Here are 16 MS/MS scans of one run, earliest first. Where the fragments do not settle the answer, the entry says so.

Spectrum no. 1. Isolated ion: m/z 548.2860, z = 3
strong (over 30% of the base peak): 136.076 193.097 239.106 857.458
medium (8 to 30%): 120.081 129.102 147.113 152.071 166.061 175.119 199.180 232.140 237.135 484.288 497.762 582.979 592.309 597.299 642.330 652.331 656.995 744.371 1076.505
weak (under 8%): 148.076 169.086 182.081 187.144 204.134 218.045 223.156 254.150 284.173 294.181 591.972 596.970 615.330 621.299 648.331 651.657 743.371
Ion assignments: 129.10 is y1-H2O | 147.11 is y1 | 199.18 is a2 | 204.13 is y2 | 284.17 is b5 2+ | 1076.51 is y10
Top hit: LIPDKPATQC[+57.0215]ISDGK - low, 50%
Observed mass: 1641.836 Da

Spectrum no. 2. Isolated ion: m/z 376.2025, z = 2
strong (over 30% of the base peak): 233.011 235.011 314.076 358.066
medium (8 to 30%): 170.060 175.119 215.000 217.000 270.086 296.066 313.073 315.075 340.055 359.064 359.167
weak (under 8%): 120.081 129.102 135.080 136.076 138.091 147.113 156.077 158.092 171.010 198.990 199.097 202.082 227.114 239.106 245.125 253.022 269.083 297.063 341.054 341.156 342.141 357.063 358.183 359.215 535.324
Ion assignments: 120.08 is immonium F | 129.10 is y1-H2O | 147.11 is y1 | 535.32 is y5
Top hit: TDFGLAK - very low, 35%
Observed mass: 750.390 Da

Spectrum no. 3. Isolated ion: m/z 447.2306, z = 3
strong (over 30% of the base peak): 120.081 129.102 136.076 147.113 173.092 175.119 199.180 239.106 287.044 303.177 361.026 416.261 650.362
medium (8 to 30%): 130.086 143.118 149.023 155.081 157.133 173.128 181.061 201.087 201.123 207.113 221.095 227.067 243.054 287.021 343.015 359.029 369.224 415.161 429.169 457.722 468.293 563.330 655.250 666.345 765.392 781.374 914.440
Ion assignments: 120.08 is immonium F | 173.13 is a2 | 175.12 is y1 | 201.12 is b2 | 369.22 is y3 | 468.29 is y4
Top hit: LSGSQHFDVPPR - low, 55%
Observed mass: 1338.670 Da

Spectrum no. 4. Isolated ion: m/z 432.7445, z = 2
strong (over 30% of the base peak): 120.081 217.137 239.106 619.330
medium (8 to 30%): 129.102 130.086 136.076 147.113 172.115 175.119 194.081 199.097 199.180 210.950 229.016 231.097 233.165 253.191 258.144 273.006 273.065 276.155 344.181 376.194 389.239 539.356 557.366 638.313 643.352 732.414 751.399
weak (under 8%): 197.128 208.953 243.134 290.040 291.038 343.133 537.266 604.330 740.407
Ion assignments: 120.08 is immonium F | 129.10 is y1-H2O | 130.09 is y1-NH3 | 147.11 is y1 | 199.18 is a2 | 537.27 is y4 | 604.33 is b5 | 638.31 is y5 | 751.40 is y6
Top hit: LLTEFNK - fairly high, 90%
Share of listed intensity explained: 19%; Observed mass: 863.474 Da; Order not fixed by the main ion series: E4-F5

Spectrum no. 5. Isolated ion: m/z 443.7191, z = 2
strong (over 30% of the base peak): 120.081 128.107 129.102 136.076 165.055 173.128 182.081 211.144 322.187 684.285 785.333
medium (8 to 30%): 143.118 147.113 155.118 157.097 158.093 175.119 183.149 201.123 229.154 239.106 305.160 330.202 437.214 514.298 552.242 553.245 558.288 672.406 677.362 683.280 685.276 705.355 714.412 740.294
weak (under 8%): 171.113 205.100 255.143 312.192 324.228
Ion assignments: 120.08 is immonium F | 136.08 is immonium Y | 182.08 is y1 | 558.29 is b6 | 677.36 is a7 | 705.36 is b7
Top hit: KLDSGGFY - low, 40%
Observed mass: 885.424 Da

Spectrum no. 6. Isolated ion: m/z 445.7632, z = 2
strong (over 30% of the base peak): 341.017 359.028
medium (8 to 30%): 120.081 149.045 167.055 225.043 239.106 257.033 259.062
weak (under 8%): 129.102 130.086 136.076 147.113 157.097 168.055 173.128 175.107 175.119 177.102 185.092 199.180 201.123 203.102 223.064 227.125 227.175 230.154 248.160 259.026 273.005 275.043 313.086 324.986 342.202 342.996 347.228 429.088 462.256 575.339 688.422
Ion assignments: 129.10 is y1-H2O | 130.09 is y1-NH3 | 147.11 is y1 | 175.11 is a2 | 185.09 is b2-H2O | 203.10 is b2 | 248.16 is y2 | 347.23 is y3 | 462.26 is y4 | 575.34 is y5 | 688.42 is y6
Top hit: TTLLDVTK - fairly high, 85%
Share of listed intensity explained: 13%; Observed mass: 889.512 Da; Cleavage: one end was not made by the enzyme; Order not fixed by the main ion series: none

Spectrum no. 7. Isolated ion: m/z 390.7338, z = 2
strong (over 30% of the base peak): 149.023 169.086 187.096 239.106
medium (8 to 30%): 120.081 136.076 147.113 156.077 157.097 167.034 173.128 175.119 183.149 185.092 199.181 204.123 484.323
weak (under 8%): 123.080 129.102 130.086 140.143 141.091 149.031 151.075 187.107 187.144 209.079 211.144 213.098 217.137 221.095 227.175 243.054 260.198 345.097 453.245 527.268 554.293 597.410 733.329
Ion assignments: 156.08 is y1 | 199.18 is a2 | 227.18 is b2 | 453.25 is y4 | 554.29 is y5
Top hit: LLTPSIH - very low, 35%
Observed mass: 779.453 Da

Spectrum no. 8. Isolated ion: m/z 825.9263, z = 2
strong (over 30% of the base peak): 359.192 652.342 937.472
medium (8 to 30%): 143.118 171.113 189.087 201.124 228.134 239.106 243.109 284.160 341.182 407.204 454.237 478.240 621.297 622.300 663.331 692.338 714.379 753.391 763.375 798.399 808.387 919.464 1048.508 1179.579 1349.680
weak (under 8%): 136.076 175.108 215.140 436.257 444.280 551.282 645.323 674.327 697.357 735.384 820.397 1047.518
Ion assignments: 143.12 is int. IG-CO | 171.11 is int. IG | 175.11 is y2 | 189.09 is b2 | 215.14 is int. TI | 228.13 is y3-H2O | 243.11 is int. NQ | 284.16 is b3-H2O | 341.18 is b4-H2O | 359.19 is b4 | 407.20 is int. PTHA | 454.24 is y5 | 478.24 is int. PTHAA | 621.30 is int. PSTPTH | 652.34 is y7 | 697.36 is b7-NH3 | 714.38 is b7 | 735.38 is y8-H2O | 753.39 is y8 | 919.46 is y10-H2O | 937.47 is y10 | 1047.52 is y11-H2O | 1048.51 is y11-NH3 | 1179.58 is y12 | 1349.68 is y14
Top hit: STIGLNQPSTPTHAAGV - high, 99%
Share of listed intensity explained: 70%; Observed mass: 1649.838 Da; Cleavage: one end was not made by the enzyme; Order not fixed by the main ion series: S1-T2, N6-Q7, P8-S9, P11-T12, H13-A15, G16-V17

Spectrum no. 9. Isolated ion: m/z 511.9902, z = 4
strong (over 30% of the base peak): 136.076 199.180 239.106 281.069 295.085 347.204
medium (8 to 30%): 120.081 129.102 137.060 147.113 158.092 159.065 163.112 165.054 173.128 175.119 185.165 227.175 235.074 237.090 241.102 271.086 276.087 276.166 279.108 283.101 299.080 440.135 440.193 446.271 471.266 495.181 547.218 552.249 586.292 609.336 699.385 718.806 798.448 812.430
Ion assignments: 120.08 is immonium F | 136.08 is immonium Y | 158.09 is y1-NH3 | 175.12 is y1 | 276.17 is y2 | 347.20 is y3 | 446.27 is y4 | 547.22 is b10 2+ | 609.34 is y5 | 718.81 is b13 2+
Top hit: ADPDHDHTGFLTEYVATR - fairly high, 90%
Share of listed intensity explained: 31%; Observed mass: 2043.932 Da; Cleavage: one end was not made by the enzyme; Order not fixed by the main ion series: A1-F10, L11-E13

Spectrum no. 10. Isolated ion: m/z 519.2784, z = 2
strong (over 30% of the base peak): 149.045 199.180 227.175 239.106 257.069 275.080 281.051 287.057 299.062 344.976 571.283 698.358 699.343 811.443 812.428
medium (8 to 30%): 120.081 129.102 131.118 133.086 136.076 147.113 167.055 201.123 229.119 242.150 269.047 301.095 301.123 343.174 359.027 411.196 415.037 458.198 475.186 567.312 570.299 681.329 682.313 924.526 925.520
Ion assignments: 129.10 is y1-H2O | 136.08 is immonium Y | 147.11 is y1 | 201.12 is a2 | 229.12 is b2 | 567.31 is y5
Top hit: LDIEGLYSK - low, 50%
Observed mass: 1036.542 Da

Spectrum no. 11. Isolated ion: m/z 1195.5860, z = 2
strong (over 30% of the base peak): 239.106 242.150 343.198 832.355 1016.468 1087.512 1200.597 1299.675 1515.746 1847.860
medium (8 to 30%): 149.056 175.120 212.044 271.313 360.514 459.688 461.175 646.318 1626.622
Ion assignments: 175.12 is y1 | 242.15 is b2 | 343.20 is b3 | 646.32 is y5 | 1016.47 is y9 | 1087.51 is y10 | 1200.60 is y11 | 1299.68 is y12 | 1515.75 is y14 | 1847.86 is y18
Top hit: LQTVTGSGMSEVIANQGAENVER - fairly high, 90%
Share of listed intensity explained: 62%; Observed mass: 2389.157 Da; Cleavage: one end was not made by the enzyme; Order not fixed by the main ion series: L1-Q2, V4-T5, G6-M9, S10-E11, N15-A18, E19-E22

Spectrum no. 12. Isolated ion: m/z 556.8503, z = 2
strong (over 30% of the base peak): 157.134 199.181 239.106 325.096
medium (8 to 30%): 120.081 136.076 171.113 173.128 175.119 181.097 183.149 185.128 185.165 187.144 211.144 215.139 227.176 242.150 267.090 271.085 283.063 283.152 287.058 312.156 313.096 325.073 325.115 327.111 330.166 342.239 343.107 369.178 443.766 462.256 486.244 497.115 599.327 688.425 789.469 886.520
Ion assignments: 199.18 is a2 | 227.18 is b2 | 312.16 is int. IES-H2O | 330.17 is int. IES | 443.77 is y8 2+ | 462.26 is y4 | 688.43 is y6 | 789.47 is y7 | 886.52 is y8
Top hit: LIPTLIESVK - medium, 70%
Observed mass: 1111.686 Da

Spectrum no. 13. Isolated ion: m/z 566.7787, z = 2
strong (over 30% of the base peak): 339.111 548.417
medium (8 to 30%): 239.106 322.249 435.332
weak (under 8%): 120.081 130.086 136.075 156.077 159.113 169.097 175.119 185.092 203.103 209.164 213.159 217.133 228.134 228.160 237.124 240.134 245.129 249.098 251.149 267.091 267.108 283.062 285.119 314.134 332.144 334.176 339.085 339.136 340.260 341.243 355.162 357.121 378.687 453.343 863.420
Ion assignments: 120.08 is immonium F | 185.09 is b2-H2O | 203.10 is b2 | 237.12 is y2 | 314.13 is b3-H2O | 332.14 is b3 | 334.18 is y3
Top hit: TTELPAADPFA - low, 60%
Observed mass: 1131.543 Da

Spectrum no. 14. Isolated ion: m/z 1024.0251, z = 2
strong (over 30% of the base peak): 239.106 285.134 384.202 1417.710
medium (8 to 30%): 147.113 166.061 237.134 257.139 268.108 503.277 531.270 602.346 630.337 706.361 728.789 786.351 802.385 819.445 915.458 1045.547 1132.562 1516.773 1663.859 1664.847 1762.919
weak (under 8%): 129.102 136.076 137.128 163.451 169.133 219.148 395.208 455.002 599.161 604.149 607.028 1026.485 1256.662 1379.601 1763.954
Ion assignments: 129.10 is y1-H2O | 147.11 is y1 | 237.13 is int. HV | 257.14 is a2 | 285.13 is b2 | 384.20 is b3 | 503.28 is a4 | 531.27 is b4 | 602.35 is a5 | 630.34 is b5 | 706.36 is y6 | 802.39 is b7 | 819.45 is y7 | 915.46 is b8 | 1045.55 is y9 | 1132.56 is y10 | 1417.71 is y13 | 1516.77 is y14 | 1663.86 is y15 | 1762.92 is y16
Top hit: FHVFVGDLSPEITTEDIK - high, 99%
Share of listed intensity explained: 65%; Observed mass: 2046.036 Da; Cleavage: one end was not made by the enzyme; Order not fixed by the main ion series: F1-H2, G6-D7, P10-E11, T13-I17

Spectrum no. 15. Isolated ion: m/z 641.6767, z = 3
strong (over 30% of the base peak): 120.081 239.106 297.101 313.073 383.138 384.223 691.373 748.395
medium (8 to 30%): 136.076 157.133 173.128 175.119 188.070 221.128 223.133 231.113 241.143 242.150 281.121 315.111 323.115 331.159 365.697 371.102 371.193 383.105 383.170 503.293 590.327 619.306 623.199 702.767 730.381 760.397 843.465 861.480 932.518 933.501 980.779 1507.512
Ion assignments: 120.08 is immonium F | 175.12 is y1 | 221.13 is a2 | 231.11 is b2-H2O | 242.15 is int. AIG | 331.16 is int. TSAA | 365.70 is y8-H2O 2+ | 371.19 is int. IGEA | 503.29 is y5 | 590.33 is y6 | 619.31 is b6 | 691.37 is y7 | 730.38 is y8-H2O | 748.40 is y8 | 843.47 is y9-H2O | 861.48 is y9 | 932.52 is y10
Top hit: FTIGEAITSAAIGTSSVAAR - fairly high, 90%
Share of listed intensity explained: 40%; Observed mass: 1922.008 Da; Cleavage: one end was not made by the enzyme; Order not fixed by the main ion series: F1-A6, I7-A10, S16-A19

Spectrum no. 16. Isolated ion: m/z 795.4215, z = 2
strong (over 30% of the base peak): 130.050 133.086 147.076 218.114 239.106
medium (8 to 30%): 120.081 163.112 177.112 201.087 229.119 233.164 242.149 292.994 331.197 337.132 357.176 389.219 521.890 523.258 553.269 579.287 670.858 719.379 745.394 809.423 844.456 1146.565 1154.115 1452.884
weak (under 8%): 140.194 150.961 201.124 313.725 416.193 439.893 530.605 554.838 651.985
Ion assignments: 120.08 is immonium F | 130.05 is y1-NH3 | 147.08 is y1 | 201.09 is y2-NH3 | 201.12 is a2 | 218.11 is y2 | 229.12 is b2 | 242.15 is int. QL | 331.20 is y3 | 357.18 is b3 | 389.22 is int. QLF | 416.19 is int. MNGI | 745.39 is b6 | 844.46 is b7 | 1146.57 is b10
Top hit: VEQLFQVMNGILAQ - high, 99%
Share of listed intensity explained: 55%; Observed mass: 1588.828 Da; Cleavage: one end was not made by the enzyme; Order not fixed by the main ion series: V1-E2, L4-Q6, M8-G10

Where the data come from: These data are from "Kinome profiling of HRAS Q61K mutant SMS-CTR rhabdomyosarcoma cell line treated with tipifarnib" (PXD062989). The specimen is from Homo sapiens. The sample: strain: SMS-CTR; material: rhabdomyosarcoma cell line; genotype: HRAS Q61K mutant; extract: multiplexed kinase inhibitor bead enrichment. The peptides come from proteins digested with trypsin. Spectra were recorded on Q Exactive HF using HCD fragmentation.